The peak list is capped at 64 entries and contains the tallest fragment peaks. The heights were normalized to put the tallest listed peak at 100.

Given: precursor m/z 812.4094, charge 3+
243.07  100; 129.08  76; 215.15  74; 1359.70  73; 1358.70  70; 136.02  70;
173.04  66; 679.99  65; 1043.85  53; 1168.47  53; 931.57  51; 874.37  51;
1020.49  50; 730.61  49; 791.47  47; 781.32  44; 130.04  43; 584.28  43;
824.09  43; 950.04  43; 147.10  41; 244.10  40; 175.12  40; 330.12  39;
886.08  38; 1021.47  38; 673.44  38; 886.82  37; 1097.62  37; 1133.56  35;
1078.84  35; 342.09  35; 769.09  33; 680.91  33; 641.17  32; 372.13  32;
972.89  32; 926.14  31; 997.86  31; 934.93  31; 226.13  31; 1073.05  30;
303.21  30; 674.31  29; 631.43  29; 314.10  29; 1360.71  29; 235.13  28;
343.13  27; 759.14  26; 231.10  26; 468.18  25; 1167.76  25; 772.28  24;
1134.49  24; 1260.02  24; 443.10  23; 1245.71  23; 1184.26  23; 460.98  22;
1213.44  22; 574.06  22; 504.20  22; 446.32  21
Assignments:
| m/z | ion |
|---|---|
| 175.12 | y1 +R |
| 303.21 | y2 +K |
| 673.44 | y5 +LQE |
| 772.28 | y6 +V |
| 1020.49 | y8 +FT |
| 1133.56 | y9 +L |
| 631.43 | y10^2 +Q |
| 1358.70 | y11 +P |
| 679.99 | y11^2 |
| 730.61 | y12^2 +T |
| 874.37 | y15^2 +GTE |
| 931.57 | y16^2 +D |
| 243.07 | b2 +IE |
| 372.13 | b3 +E |
| 443.10 | b4 +A |
| 574.06 | b5 +M |
| 215.15 | a2 |
| 1021.47 | y8 iso1 |
| 1134.49 | y9 iso1 |
| 1359.70 | y11 iso1 |
Likeliest peptide: IEEAMDGTETPQLFTVLQEKR
P(correct): 99%
Other contenders: n/a
Modified residues: none; Chemical formula: C105H171N27O37S; Monoisotopic mass: 2434.2050 Da; Precursor error: +0.6 ppm; Explained intensity: 37%; Bond coverage: 14 of 20; Protein match: Splicing factor 3B subunit 2 isoform X1 (sf3b2.S, A0A8J0V556); Protein's organism: Xenopus laevis; Measured neutral mass: 2434.206 Da; Residues the ladder does not order: I1-E2, G7-E9, F14-T15, L17-E19

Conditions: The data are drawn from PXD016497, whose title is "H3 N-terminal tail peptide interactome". Sample: Xenopus laevis. Conditions of this sample: material: egg extract; extract: biotinylated H3.3 N-terminal tail peptide pull-down, streptavidin beads. The peptides result from digestion with trypsin. MS2 spectra: HCD, acquired on Orbitrap Fusion. Low-resolution MS/MS; allow 0.5 m/z on fragment masses.